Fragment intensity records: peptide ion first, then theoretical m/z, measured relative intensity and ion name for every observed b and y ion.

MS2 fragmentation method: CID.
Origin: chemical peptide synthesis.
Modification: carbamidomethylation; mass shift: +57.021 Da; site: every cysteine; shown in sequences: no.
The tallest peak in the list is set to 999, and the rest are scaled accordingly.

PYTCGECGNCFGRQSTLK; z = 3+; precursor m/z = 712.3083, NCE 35
  261.123   50 "b2"
  362.171   30 "b3"
  522.202   20 "b4"
  605.803   60 "y10^2"
  634.314   40 "y11^2"
  778.851   50 "y13^2"
  780.295   10 "b13^2"
  789.458   10 "y7"
  807.362   190 "y14^2"
  887.377   280 "y15^2"
  938.364   999 "b16^2"
  994.906   30 "b17^2"
  1019.432   200 "y17^2"

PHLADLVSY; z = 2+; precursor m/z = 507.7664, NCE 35
  182.081   290 "y1"
  235.119   30 "b2"
  267.637   10 "b5^2"
  269.113   719 "y2"
  324.179   20 "b6^2"
  348.203   20 "b3"
  368.182   120 "y3"
  373.713   60 "b7^2"
  417.229   260 "b8^2"
  419.240   30 "b4"
  481.266   50 "y4"
  534.267   50 "b5"
  596.293   20 "y5"
  647.351   240 "b6"
  746.420   999 "b7"
  833.452   350 "b8"

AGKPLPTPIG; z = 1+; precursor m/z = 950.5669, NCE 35
  286.176   110 "y3"
  354.214   10 "b4"
  387.224   20 "y4"
  467.298   450 "b5"
  484.277   500 "y5"
  564.350   30 "b6"
  597.361   50 "y6"
  665.398   619 "b7"
  694.413   999 "y7"
  762.451   20 "b8"
  822.508   320 "y8"
  875.535   609 "b9"
  879.530   40 "y9"

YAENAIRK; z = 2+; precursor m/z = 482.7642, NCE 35
  147.113   70 "y1"
  235.108   649 "b2"
  244.171   50 "y4^2"
  301.193   70 "y5^2"
  303.214   270 "y2"
  364.150   180 "b3"
  365.714   559 "y6^2"
  401.233   799 "y7^2"
  409.711   70 "b7^2"
  416.298   400 "y3"
  487.335   150 "y4"
  549.230   140 "b5"
  601.378   859 "y5"
  662.314   20 "b6"
  730.421   999 "y6"
  801.458   220 "y7"
  818.416   230 "b7"

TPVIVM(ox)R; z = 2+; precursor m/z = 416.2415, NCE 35
  175.119   220 "y1"
  199.108   210 "b2"
  298.176   350 "b3"
  317.191   150 "y5^2"
  322.154   90 "y2"
  365.718   999 "y6^2"
  411.260   10 "b4"
  421.223   330 "y3"
  510.329   40 "b5"
  534.307   639 "y4"
  633.375   539 "y5"
  657.364   20 "b6"
  730.428   30 "y6"

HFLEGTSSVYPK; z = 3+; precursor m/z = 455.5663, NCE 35
  244.166   500 "y2"
  297.168   166 "y5^2"
  340.684   999 "y6^2"
  343.169   666 "b6^2"
  391.208   166 "y7^2"
  398.219   166 "b3"
  407.229   833 "y3"
  419.719   333 "y8^2"
  430.201   333 "b8^2"
  479.735   500 "b9^2"
  506.297   666 "y4"
  527.261   166 "b4"
  561.267   666 "b10^2"
  584.283   166 "b5"
  593.329   833 "y5"
  680.361   666 "y6"
  685.330   500 "b6"

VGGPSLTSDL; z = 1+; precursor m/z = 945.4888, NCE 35
  398.203   30 "b5"
  435.209   20 "y4"
  511.287   360 "b6"
  548.293   60 "y5"
  612.335   150 "b7"
  635.325   20 "y6"
  699.367   90 "b8"
  732.377   310 "y7"
  789.399   749 "y8"
  814.394   999 "b9"
  846.420   120 "y9"